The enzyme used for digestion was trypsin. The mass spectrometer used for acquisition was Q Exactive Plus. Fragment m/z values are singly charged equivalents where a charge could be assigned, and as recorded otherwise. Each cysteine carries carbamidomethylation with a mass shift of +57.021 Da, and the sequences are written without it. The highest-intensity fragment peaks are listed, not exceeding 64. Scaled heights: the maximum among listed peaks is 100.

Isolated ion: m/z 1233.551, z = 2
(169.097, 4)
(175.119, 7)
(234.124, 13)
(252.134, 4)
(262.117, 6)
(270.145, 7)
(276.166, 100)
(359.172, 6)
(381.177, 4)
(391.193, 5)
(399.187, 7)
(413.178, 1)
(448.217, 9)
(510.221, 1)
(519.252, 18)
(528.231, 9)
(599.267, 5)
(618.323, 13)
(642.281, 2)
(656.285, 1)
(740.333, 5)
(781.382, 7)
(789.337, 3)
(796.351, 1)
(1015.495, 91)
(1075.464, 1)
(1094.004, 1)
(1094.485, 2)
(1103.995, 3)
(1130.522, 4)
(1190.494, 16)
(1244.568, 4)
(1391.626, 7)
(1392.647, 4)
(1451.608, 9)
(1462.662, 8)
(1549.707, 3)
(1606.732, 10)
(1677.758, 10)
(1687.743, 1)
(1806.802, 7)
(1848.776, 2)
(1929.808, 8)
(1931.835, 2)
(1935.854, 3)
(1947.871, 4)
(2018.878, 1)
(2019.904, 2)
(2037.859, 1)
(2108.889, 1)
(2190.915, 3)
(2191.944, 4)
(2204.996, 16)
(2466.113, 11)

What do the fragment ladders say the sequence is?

A precursor at m/z 1233.551 with charge 2+ means a neutral mass of 2465.087 Da.

Reading from the C-terminal end, the y series starts at water plus a proton (19.018):
y1 175.119: +156.101 = R
y2 276.166: +101.047 = T
y3 391.193: +115.027 = a gap consistent with D
y4 448.217: +57.024 = G
y5 519.252: +71.035 = A
y6 618.323: +99.071 = V
y7 781.382: +163.059 = Y
y9 1015.495: +234.113 = a gap (could be A + Y, or F + S, or H + P, in either order)
y10 1130.522: +115.027 = D
y11 1244.568: +114.046 = N
y12 1391.626: +147.058 = F
y13 1462.662: +71.036 = A
y14 1549.707: +87.045 = S
y15 1606.732: +57.025 = G
y16 1677.758: +71.026 = A
y17 1806.802: +129.044 = E
y18 1935.854: +129.052 = E
y ion 2204.996: +269.142 = a gap, left open
Remainder from the last y ion to MH+: 261.10 = a gap (could be F + N, in either order)

b ladder, read from the N-terminal end, beginning with a proton (1.007):
b2 262.117: +261.110 = a gap (could be F + N, in either order)
b3 359.172: +97.055 = P
b ion 789.337: +430.165 = a gap, left open
b ion 1075.464: +286.127 = a gap, left open
b ion 1451.608: +376.144 = a gap, left open
b ion 1848.776: +397.168 = a gap, left open
b ion 2018.878: +170.102 = a gap (could be A + V, or G + L/I, in either order)
b ion 2190.915: +172.037 = a gap (could be D + G, in either order)
The last b ion falls 257.17 short of MH+ minus water, which corresponds to a gap, left open

The complement of y 1935.854 lies 172.08 from b 359.172: a gap (could be A + T, in either order)

That gives [261.110 Da]P[172.08 Da]EEAGSAFND[234.113 Da]YVAG[115.027 Da]TR; these steps do not settle the rest.

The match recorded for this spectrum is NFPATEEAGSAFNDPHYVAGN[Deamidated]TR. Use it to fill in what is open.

Gap 261.110 -> NF (261.111)
Gap 172.08 -> AT (172.085)
Gap 234.113 -> PH (234.112)
Gap 115.027 -> N[Deamidated] (115.027)
The whole peptide comes to 2465.088 Da, against 2465.087 measured.

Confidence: near certain, 99%
Assignments: 175.119: y1 +R, 276.166: y2 +T, 391.193: y3 +N[Deamidated], 448.217: y4 +G, 519.252: y5 +A, 618.323: y6 +V, 781.382: y7 +Y, 1015.495: y9 +PH, 1130.522: y10 +D, 1244.568: y11 +N, 1391.626: y12 +F, 1462.662: y13 +A, 1549.707: y14 +S, 1606.732: y15 +G, 1677.758: y16 +A, 1806.802: y17 +E, 1935.854: y18 +E, 2204.996: y21 +PAT, 262.117: b2 +NF, 359.172: b3 +P, 789.337: b7, 1075.464: b11, 1451.608: b14 +FND, 1848.776: b17 +PHY, 1947.871: b18 +V, 2018.878: b19 +A, 2190.915: b21 +GN[Deamidated], 2019.904: y19-NH3, 1094.004: y21-H2O²⁺, 1094.485: y21-NH3²⁺, 413.178: b4-NH3, 642.281: b6-H2O, 1929.808: b18-H2O, 234.124: a2, 169.097: internal PA, 252.134: internal PAT-H2O, 270.145: internal PAT, 399.187: internal PATE, 528.231: internal PATEE, 599.267: internal PATEEA